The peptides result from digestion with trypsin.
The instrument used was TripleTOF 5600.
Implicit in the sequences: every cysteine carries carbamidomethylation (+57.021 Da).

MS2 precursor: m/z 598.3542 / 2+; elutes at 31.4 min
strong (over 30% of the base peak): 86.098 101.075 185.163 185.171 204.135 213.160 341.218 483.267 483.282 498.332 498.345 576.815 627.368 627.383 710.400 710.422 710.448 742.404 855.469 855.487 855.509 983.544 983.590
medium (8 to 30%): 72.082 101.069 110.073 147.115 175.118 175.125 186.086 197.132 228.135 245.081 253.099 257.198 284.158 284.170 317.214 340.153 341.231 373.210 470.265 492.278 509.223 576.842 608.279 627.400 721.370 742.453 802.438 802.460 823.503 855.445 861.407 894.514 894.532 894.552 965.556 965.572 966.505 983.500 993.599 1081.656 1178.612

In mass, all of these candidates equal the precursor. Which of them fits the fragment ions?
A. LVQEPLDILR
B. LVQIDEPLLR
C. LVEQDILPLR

LVQIDEPLLR, choice B.

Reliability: secure, 99%
Assigned peaks:
72.082,imm. V
86.098,imm. L/I
101.069,imm. Q
175.118,y1
185.163,a2
213.160,b2
341.218,b3
483.267,y8-H2O^2
492.278,y8^2
498.345,y4
627.383,y5
742.404,y6
855.487,y7
965.556,y8-H2O
983.544,y8